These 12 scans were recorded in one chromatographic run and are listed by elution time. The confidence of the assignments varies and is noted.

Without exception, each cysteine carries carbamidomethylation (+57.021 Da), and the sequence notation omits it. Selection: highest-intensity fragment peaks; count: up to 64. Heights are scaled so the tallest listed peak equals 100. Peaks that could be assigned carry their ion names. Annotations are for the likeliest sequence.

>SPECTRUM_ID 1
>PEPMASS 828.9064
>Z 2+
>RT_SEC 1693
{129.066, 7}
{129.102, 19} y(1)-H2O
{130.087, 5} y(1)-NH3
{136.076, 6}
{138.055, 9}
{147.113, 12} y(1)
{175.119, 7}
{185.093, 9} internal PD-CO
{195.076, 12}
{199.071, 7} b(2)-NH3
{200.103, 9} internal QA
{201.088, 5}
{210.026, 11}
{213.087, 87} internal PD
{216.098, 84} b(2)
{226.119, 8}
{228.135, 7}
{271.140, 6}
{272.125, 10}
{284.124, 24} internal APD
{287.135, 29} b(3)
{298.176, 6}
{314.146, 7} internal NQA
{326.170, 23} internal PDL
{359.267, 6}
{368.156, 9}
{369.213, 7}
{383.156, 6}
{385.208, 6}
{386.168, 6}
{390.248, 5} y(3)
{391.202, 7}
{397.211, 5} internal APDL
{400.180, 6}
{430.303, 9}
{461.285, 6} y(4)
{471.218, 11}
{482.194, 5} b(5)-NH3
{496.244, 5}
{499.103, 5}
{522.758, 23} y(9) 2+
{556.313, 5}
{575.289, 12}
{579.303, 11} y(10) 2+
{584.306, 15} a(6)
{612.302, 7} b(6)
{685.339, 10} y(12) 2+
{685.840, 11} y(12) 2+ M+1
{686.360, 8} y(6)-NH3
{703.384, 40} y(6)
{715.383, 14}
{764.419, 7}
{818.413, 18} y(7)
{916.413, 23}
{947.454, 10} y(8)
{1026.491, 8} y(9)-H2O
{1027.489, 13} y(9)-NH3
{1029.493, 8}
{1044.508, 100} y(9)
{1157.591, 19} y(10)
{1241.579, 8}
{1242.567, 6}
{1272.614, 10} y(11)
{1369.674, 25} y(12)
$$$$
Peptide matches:
#1 TNAPDLPEDNQASRK at M+1 (99%)
Matched intensity: 72% | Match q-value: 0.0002 | Measured neutral mass: 1655.798 Da (M+1 peak)

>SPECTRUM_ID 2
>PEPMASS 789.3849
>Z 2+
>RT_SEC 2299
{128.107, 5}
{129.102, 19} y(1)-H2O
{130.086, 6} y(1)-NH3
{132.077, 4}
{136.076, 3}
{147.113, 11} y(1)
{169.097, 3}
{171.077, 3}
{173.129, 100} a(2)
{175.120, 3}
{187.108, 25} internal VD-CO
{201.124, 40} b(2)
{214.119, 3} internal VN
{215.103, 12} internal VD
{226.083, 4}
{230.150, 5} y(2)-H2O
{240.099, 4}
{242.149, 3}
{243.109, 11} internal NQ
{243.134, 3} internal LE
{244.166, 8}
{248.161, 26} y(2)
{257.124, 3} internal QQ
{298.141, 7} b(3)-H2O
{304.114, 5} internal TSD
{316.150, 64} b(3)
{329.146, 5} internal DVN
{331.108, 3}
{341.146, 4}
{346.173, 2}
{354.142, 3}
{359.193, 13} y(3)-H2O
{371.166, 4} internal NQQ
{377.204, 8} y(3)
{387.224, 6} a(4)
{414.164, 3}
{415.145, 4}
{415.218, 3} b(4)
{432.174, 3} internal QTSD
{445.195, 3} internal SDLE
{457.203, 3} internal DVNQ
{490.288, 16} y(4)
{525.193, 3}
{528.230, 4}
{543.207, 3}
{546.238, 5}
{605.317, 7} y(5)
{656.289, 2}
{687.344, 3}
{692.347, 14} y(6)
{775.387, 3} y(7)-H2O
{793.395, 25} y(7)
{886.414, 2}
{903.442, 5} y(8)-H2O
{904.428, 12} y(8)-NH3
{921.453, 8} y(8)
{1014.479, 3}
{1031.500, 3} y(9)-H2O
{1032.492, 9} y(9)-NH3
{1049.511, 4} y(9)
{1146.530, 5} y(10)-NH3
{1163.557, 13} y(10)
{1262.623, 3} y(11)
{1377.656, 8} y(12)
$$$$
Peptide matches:
#1 TVDVNQQTSDLETK (99%)
Matched intensity: 86% | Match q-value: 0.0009 | Measured neutral mass: 1576.755 Da

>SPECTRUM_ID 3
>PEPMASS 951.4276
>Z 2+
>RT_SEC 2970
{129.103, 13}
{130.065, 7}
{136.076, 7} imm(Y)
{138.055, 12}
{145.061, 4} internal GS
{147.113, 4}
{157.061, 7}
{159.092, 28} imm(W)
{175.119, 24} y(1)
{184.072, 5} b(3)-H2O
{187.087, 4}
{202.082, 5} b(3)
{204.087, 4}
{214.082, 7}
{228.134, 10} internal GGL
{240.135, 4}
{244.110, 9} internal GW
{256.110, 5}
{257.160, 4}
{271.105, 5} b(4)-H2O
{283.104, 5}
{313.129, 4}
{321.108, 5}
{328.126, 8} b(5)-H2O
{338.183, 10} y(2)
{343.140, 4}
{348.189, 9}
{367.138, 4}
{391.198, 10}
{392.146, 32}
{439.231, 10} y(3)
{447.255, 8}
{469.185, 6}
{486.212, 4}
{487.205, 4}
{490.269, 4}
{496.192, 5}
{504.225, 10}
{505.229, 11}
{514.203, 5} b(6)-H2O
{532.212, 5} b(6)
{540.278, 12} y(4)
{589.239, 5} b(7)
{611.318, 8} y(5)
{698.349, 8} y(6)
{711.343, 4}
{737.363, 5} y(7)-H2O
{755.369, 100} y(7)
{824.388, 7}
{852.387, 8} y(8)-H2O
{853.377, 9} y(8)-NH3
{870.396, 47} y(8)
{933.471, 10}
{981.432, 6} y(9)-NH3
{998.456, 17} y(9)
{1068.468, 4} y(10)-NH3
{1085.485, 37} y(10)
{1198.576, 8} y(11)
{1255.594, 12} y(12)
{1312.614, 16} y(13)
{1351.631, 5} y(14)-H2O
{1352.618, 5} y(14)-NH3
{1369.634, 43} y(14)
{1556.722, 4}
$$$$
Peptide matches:
#1 GGSSGWGGGLSQN(deam)GSATTYR at M+1 (90%)
Matched intensity: 69% | Measured neutral mass: 1900.841 Da (M+1 peak)

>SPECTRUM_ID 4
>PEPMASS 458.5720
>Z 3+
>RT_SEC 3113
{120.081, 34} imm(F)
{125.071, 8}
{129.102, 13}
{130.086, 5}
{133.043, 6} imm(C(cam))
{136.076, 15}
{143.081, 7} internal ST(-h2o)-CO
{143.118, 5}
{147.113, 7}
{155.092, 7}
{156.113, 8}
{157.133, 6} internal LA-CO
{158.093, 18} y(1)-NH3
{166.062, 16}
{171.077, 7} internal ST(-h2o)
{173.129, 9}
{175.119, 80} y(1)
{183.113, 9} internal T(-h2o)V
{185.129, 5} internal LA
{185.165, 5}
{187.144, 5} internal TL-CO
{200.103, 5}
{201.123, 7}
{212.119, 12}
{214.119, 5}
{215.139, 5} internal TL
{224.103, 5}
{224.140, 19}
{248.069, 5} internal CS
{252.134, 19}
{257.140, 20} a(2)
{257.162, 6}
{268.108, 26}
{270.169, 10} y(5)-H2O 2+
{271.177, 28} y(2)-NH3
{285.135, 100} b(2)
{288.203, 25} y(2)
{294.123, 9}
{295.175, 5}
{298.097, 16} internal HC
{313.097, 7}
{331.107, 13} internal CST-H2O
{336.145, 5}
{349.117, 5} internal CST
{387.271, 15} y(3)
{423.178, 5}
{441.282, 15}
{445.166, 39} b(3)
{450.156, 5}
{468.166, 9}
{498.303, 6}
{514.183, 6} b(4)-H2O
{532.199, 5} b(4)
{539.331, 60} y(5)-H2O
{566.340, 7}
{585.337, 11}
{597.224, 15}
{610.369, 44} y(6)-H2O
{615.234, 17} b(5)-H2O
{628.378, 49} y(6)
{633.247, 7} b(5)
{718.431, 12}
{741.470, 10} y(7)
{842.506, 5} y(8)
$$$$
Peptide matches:
#1 FHCSTLAST(-h2o)VLR (60%)
#2 FHCSTLAS(-h2o)TVLR (30%)
Measured neutral mass: 1372.694 Da

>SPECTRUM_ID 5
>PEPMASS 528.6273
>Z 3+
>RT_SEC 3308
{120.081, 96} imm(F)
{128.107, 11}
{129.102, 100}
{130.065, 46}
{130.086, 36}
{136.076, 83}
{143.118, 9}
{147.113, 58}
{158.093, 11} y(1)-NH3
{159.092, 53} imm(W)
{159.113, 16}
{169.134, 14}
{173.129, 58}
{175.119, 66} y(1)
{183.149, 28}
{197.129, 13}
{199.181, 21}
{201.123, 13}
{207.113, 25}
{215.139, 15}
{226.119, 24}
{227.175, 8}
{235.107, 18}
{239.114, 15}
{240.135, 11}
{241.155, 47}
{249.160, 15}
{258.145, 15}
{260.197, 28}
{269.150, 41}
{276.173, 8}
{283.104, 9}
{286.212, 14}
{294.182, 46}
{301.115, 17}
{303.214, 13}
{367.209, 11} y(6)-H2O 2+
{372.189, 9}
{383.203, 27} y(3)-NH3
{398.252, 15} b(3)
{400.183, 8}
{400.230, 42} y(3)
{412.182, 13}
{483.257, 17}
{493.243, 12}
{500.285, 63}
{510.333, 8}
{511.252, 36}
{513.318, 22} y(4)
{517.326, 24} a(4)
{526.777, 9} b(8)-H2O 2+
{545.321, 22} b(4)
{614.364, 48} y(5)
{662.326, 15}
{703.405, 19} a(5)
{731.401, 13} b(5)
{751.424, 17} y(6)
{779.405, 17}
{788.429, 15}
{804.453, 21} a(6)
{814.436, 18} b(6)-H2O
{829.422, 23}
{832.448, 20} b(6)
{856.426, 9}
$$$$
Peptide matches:
#1 RLQFWTHTLPQR at M+1 (99%)
Matched intensity: 33% | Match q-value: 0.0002 | Measured neutral mass: 1582.860 Da (M+1 peak)

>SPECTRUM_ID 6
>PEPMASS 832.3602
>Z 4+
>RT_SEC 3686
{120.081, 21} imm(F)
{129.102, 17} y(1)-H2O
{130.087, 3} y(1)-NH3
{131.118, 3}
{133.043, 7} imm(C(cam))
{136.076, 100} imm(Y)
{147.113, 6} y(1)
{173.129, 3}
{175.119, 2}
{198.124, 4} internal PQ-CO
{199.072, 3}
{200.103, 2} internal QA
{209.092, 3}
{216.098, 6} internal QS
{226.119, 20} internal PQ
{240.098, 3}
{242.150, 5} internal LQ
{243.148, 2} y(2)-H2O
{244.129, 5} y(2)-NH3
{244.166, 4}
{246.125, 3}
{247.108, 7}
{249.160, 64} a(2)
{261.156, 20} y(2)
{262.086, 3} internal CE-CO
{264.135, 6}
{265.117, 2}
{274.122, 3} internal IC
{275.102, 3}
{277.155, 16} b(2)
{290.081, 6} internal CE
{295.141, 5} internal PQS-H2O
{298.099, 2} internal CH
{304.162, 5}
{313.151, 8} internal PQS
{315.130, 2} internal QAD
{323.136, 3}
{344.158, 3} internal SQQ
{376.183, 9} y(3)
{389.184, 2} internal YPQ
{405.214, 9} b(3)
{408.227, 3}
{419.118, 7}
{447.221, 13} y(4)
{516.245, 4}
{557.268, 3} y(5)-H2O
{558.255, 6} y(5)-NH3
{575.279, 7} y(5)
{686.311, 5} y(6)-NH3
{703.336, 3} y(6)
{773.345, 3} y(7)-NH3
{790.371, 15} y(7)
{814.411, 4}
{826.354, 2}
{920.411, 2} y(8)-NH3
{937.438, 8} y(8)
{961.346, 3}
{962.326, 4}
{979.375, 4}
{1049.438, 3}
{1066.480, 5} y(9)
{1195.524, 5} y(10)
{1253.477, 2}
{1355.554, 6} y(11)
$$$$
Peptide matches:
#1 YLQYGSMCHN(deam)KYPQSICEEFSQQADNK (75%)
#2 YLQYGSMCHNKYPQ(deam)SICEEFSQQADNK (10%)
Measured neutral mass: 3325.412 Da

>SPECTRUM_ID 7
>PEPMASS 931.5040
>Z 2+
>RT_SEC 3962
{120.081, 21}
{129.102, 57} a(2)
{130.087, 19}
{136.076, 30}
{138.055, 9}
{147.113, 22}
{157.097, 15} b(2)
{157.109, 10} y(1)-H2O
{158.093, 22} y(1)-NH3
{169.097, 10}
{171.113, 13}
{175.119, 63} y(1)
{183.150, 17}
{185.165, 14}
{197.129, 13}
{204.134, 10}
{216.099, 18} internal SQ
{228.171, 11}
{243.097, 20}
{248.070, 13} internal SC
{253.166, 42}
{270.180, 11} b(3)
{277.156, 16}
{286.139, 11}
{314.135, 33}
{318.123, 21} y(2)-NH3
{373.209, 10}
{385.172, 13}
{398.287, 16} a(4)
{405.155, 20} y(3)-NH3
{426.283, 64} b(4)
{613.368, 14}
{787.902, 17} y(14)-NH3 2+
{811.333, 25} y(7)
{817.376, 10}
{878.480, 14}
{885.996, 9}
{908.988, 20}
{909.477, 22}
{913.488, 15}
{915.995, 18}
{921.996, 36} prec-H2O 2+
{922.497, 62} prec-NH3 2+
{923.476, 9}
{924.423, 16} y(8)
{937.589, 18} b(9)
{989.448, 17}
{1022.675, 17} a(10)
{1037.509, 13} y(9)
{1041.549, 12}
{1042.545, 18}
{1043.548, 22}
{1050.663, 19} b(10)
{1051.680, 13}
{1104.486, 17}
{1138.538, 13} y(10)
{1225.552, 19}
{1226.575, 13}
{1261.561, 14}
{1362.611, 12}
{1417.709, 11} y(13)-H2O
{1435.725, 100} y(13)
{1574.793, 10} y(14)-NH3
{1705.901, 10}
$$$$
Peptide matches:
#1 GVIRPLSTLISSSQSCR at M+1 (99%)
Matched intensity: 52% | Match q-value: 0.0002 | Measured neutral mass: 1860.993 Da (M+1 peak)

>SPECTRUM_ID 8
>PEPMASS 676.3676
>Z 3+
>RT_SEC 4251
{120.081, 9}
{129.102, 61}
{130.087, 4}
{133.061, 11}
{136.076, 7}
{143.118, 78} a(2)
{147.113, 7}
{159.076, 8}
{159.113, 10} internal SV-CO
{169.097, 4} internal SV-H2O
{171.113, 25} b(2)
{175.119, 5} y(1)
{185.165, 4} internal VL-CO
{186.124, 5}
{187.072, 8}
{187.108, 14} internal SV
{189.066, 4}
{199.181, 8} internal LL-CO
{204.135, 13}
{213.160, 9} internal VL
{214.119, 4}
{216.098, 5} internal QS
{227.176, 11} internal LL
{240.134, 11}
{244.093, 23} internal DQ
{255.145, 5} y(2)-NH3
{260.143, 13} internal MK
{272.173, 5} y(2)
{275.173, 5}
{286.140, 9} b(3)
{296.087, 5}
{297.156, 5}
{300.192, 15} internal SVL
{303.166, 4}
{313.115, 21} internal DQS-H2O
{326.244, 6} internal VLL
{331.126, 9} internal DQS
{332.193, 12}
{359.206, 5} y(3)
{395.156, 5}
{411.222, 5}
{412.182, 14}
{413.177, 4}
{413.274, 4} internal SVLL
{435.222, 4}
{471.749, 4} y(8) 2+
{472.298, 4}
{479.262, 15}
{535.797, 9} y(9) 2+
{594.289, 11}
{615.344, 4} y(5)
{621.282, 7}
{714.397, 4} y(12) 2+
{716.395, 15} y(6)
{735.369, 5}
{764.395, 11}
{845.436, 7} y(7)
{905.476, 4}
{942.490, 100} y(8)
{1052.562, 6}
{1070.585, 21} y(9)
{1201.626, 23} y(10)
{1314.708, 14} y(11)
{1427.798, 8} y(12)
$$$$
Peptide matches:
#1 AVDQSVLLMKPETE(me)LSPR (90%)
Matched intensity: 64% | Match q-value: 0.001 | Measured neutral mass: 2026.081 Da

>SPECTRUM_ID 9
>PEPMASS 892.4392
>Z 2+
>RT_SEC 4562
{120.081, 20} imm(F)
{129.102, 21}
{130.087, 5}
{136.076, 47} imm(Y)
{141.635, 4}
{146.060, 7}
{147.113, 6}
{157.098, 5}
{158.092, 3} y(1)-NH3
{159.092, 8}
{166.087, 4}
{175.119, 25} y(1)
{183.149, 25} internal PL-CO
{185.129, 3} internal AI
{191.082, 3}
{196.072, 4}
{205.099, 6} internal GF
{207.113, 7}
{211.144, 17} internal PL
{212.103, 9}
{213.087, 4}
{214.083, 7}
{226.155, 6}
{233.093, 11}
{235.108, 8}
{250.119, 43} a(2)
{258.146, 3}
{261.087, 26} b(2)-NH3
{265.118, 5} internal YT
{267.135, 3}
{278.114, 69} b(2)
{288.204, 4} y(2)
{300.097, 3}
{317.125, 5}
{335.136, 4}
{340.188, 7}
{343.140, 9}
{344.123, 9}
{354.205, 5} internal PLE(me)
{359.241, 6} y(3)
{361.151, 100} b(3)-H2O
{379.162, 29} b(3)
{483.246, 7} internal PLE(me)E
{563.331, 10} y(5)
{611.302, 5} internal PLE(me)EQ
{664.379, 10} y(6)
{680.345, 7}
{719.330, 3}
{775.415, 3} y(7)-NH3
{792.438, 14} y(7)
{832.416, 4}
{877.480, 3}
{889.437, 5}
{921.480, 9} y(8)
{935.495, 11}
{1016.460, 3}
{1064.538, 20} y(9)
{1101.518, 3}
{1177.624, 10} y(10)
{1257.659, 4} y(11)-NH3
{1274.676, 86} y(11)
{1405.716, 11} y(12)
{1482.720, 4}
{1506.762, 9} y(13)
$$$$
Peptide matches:
#1 NYTMPLE(me)EQTGFAIR (45%)
#2 NYTMPLEE(me)QTGFAIR (45%)
Measured neutral mass: 1782.864 Da

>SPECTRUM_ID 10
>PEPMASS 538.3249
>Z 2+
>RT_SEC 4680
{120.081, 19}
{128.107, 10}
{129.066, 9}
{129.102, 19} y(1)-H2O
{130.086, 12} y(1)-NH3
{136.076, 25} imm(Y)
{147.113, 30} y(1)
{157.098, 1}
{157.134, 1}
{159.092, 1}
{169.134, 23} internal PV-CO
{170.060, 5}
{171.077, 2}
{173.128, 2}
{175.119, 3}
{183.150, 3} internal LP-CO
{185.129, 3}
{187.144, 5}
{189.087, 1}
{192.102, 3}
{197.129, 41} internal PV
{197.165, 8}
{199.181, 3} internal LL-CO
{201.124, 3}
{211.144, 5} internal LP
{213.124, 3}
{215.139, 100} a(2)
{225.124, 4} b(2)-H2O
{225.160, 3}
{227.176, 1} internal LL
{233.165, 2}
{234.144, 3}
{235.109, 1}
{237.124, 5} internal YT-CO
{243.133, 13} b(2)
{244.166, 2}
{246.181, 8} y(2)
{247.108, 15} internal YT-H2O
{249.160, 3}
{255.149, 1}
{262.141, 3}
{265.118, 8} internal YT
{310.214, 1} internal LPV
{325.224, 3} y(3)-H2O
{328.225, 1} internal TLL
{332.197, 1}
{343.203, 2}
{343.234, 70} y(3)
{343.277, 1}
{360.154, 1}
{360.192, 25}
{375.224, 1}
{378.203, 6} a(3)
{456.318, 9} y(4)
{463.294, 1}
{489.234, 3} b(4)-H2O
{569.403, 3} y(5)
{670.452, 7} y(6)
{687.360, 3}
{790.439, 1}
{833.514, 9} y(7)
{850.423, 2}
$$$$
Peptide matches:
#1 (ac)-SIYTLLPVK (90%)
Matched intensity: 75% | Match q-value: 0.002 | Measured neutral mass: 1074.635 Da

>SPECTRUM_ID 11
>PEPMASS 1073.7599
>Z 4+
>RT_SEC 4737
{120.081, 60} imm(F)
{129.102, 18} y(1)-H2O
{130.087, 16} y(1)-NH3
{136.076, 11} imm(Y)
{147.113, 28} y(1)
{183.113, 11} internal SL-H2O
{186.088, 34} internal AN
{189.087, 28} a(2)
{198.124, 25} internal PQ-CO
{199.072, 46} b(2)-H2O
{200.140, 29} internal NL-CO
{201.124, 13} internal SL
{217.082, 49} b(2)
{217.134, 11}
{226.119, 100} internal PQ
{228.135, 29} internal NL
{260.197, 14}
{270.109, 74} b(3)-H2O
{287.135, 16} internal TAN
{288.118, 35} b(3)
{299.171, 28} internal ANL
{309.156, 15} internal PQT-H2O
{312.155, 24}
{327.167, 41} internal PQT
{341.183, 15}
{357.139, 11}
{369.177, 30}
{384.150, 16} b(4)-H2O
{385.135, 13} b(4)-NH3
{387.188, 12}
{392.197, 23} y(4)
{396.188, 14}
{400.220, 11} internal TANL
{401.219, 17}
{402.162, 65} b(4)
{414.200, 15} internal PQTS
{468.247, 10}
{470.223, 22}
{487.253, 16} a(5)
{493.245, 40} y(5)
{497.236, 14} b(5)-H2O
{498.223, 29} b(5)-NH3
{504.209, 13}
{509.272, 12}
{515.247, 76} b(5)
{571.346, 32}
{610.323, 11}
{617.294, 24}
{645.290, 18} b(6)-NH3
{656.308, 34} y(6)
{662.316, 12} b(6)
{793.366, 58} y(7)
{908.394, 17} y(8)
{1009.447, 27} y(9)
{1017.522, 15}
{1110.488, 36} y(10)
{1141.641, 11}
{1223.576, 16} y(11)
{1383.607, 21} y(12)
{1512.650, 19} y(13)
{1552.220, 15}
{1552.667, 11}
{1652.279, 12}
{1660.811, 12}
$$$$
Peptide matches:
#1 DTANLFPQTSLTLLMRPDTEGTFEVECLTTDHYTGGMK at M+2 (90%)
Matched intensity: 79% | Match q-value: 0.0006 | Measured neutral mass: 4291.010 Da (M+2 peak)

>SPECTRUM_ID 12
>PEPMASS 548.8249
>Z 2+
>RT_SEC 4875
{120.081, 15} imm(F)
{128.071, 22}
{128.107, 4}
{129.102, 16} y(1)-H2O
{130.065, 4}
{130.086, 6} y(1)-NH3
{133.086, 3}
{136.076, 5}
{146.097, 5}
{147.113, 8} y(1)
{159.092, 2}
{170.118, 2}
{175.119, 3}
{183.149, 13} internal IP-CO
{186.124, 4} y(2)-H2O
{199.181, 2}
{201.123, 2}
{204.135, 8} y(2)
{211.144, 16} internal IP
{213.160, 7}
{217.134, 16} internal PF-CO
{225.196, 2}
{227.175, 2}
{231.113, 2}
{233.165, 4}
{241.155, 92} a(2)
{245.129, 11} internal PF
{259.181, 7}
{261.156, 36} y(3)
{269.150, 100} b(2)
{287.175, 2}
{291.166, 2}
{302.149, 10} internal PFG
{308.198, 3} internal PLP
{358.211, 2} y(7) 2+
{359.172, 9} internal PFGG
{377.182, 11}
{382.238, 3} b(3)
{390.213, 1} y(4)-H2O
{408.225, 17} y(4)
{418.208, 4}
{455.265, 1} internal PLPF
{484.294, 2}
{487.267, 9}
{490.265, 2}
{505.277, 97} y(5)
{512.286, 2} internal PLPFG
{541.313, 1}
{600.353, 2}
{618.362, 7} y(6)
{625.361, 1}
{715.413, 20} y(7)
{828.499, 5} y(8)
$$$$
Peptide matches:
#1 (+26)-IEIPLPFGGK (90%)
Matched intensity: 82% | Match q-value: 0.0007 | Measured neutral mass: 1095.635 Da

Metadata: Proteins were proteolysed with trypsin. The instrument in this experiment was Q Exactive; ions were fragmented by HCD.